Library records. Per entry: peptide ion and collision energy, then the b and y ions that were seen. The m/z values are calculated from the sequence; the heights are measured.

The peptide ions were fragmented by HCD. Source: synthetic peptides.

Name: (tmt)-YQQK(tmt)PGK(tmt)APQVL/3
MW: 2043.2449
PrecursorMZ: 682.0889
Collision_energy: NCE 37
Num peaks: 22
132.10 4 y1
231.17 16 y2
359.23 2 y3
393.23 39 b1
456.28 27 y4
503.81 100 b4^2
519.83 4 y8^2
521.29 24 b2
527.32 6 y5
552.33 4 b5^2
580.85 8 b6^2
649.35 33 b3
698.46 16 y9^2
759.47 29 b7^2
762.49 12 y10^2
794.99 24 b8^2
826.52 20 y11^2
884.58 6 y6
907.55 24 b10^2
941.60 8 y7
1006.61 20 b4
1038.65 71 y8

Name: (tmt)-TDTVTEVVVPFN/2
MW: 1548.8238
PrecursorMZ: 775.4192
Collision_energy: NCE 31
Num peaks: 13
133.06 4 y1
280.13 21 y2
331.22 1 b1
377.18 100 y3
446.24 5 b2
476.25 7 y4
547.29 3 b3
646.36 13 b4
747.41 11 b5
876.45 34 b6
975.52 38 b7
1074.59 51 b8
1173.66 39 b9

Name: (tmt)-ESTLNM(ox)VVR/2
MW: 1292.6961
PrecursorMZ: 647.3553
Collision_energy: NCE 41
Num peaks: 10
175.12 100 y1
274.19 15 y2
359.21 35 b1
373.26 16 y3
446.24 16 b2
547.29 58 b3
660.38 60 b4
747.42 9 y6
774.42 89 b5
921.45 7 b6

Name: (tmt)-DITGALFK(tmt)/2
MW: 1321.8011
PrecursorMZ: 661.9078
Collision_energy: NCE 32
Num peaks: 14
345.20 100 b1
376.28 51 y1
458.28 56 b2
523.34 54 y2
559.33 40 b3
616.35 17 b4
636.43 33 y3
687.39 54 b5
707.47 14 y4
764.49 56 y5
800.47 60 b6
865.53 78 y6
947.54 34 b7
978.62 44 y7

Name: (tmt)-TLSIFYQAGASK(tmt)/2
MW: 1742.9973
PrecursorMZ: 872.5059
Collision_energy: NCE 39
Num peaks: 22
331.22 57 b1
376.28 31 y1
444.30 43 b2
463.31 38 y2
531.33 100 b3
534.34 16 y3
591.37 46 y4
644.42 56 b4
662.40 45 y5
790.46 26 y6
791.49 54 b5
953.53 28 y7
954.55 26 b6
1082.61 19 b7
1100.59 27 y8
1153.65 9 b8
1210.67 6 b9
1213.68 8 y9
1281.70 5 b10
1300.71 10 y10
1368.74 2 b11
1413.79 5 y11

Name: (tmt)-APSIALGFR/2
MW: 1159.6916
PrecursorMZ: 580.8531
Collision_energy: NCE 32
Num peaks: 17
175.12 23 y1
301.21 73 b1
322.19 1 y2
379.21 3 y3
398.26 1 b2
430.75 3 y8^2
485.29 4 b3
492.29 3 y4
563.33 6 y5
598.38 14 b4
669.41 30 b5
676.41 2 y6
763.45 4 y7
782.50 18 b6
839.52 21 b7
860.50 100 y8
986.59 11 b8

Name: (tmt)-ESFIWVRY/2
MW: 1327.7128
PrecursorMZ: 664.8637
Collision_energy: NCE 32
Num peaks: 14
182.08 4 y1
338.18 7 y2
359.21 22 b1
437.25 4 y3
446.24 12 b2
574.33 65 b7^2
593.31 34 b3
623.33 12 y4
706.40 100 b4
736.41 10 y5
883.48 12 y6
892.48 68 b5
970.51 45 y7
991.55 26 b6

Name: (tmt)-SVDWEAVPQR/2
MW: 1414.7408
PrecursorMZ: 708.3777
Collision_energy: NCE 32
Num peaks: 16
175.12 38 y1
303.18 1 y2
317.20 25 b1
400.23 40 y3
416.27 14 b2
499.30 7 y4
531.30 100 b3
570.34 37 y5
717.38 15 b4
846.42 38 b5
885.46 84 y7
917.46 61 b6
1000.48 16 y8
1016.53 51 b7
1099.55 12 y9
1241.64 9 b9

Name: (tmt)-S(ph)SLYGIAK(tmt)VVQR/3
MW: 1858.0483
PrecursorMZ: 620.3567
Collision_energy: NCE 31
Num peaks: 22
175.12 100 y1
303.18 15 y2
397.17 46 b1
402.25 14 y3
429.79 10 y5^2
465.31 28 y6^2
484.20 4 b2
501.31 19 y4
521.85 9 y7^2
550.36 50 y8^2
597.28 27 b3
631.89 58 y9^2
679.88 40 b8^2
688.43 35 y10^2
729.41 31 b9^2
731.95 76 y11^2
760.35 11 b4
778.95 26 b10^2
817.37 15 b5
842.98 18 b11^2
929.61 10 y6
1262.78 5 y9

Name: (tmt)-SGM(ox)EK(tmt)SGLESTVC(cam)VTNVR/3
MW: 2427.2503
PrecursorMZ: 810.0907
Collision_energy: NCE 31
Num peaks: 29
175.12 77 y1
274.19 18 y2
317.20 23 b1
489.28 18 y4
504.28 27 b5^2
547.80 23 b6^2
576.31 9 b7^2
588.35 18 y5
632.85 50 b8^2
650.30 14 b4
697.37 86 b9^2
740.89 23 b10^2
748.38 59 y6
791.41 55 b11^2
840.95 50 b12^2
847.45 27 y7
889.99 45 y14^2
920.96 41 b13^2
948.49 36 y8
954.51 23 y15^2
970.50 23 b14^2
1035.53 100 y9
1056.53 18 y17^2
1078.04 18 b16^2
1127.58 36 b17^2
1164.57 36 y10
1277.65 18 y11
1334.67 32 y12
1421.71 18 y13

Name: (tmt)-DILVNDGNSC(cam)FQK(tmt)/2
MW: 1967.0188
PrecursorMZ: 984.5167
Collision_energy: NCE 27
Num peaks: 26
345.20 84 b1
376.28 47 y1
458.28 62 b2
504.33 19 y2
571.37 79 b3
649.80 1 y9^2
651.40 13 y3
670.43 72 b4
699.34 1 y10^2
784.48 20 b5
811.43 10 y4
812.42 4 y12^2
898.47 16 y5
899.50 100 b6
956.53 8 b7
1012.51 5 y6
1069.53 83 y7
1157.60 4 b9
1184.56 13 y8
1298.60 33 y9
1317.63 3 b10
1397.67 17 y10
1464.70 3 b11
1510.75 11 y11
1592.76 5 b12
1623.84 7 y12

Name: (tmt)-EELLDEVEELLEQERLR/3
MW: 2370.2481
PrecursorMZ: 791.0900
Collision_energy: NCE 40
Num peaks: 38
175.12 49 y1
222.66 22 y3^2
287.18 2 y4^2
288.20 16 y2
351.21 14 y5^2
359.21 22 b1
415.73 5 y6^2
444.30 10 y3
472.27 7 y7^2
488.26 49 b2
528.81 17 y8^2
573.35 13 y4
593.33 13 y9^2
601.34 62 b3
657.85 4 y10^2
701.41 9 y5
707.39 10 y11^2
714.42 38 b4
771.91 22 y12^2
829.45 100 b5
830.45 55 y6
885.97 4 y14^2
942.51 5 y15^2
943.53 14 y7
958.49 88 b6
1007.03 4 y16^2
1042.53 4 b15^2
1056.62 6 y8
1057.56 21 b7
1099.08 5 b16^2
1185.66 5 y9
1186.60 18 b8
1314.70 4 y10
1315.65 16 b9
1413.77 2 y11
1428.73 2 b10
1542.81 2 y12
1657.84 1 y13

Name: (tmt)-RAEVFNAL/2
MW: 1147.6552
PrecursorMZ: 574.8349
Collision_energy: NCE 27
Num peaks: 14
132.10 8 y1
203.14 15 y2
317.18 3 y3
343.21 5 b4^2
386.27 3 b1
416.75 14 b5^2
464.25 3 y4
473.77 84 b6^2
509.29 100 b7^2
586.35 7 b3
685.42 7 b4
832.49 9 b5
946.53 13 b6
1017.57 5 b7

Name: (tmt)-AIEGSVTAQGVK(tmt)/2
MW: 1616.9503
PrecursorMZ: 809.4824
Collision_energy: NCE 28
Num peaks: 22
301.21 94 b1
376.28 100 y1
414.29 75 b2
475.34 15 y2
532.37 59 y3
543.33 86 b3
600.36 18 b4
660.42 42 y4
687.39 29 b5
731.46 39 y5
786.46 54 b6
832.51 70 y6
887.50 34 b7
931.58 15 y7
958.54 20 b8
1018.61 16 y8
1075.63 60 y9
1086.60 29 b9
1143.62 9 b10
1204.67 42 y10
1242.69 33 b11
1317.76 22 y11